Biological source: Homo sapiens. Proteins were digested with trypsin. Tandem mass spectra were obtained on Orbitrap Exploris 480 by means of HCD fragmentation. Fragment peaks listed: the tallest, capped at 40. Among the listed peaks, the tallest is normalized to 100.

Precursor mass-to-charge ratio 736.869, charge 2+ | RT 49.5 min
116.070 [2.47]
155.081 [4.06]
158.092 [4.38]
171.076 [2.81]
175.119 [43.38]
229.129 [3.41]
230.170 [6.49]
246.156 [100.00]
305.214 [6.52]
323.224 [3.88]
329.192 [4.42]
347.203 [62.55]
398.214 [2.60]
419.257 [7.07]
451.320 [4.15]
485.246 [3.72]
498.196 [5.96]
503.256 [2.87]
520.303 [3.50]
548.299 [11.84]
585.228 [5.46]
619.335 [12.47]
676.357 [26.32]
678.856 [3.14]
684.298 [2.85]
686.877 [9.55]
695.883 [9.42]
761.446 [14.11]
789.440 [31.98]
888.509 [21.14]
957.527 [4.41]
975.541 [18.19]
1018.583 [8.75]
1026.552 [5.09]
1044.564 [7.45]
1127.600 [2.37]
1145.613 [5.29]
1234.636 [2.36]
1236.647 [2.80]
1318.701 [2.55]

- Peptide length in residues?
  11 residues.

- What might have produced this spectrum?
  1) (+304.21)-NEAGIVSC(+47.98)TAR [90%]

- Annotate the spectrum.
  158.092 -> y1-NH3 | 175.119 -> y1 | 229.129 -> y2-NH3 | 246.156 -> y2 | 305.214 -> intact tag | 329.192 -> y3-H2O | 347.203 -> y3 | 419.257 -> b1 | 498.196 -> y4 | 520.303 -> a2 | 548.299 -> b2 | 585.228 -> y5 | 619.335 -> b3 | 676.357 -> b4 | 684.298 -> y6 | 761.446 -> a5 | 789.440 -> b5 | 888.509 -> b6 | 957.527 -> b7-H2O | 975.541 -> b7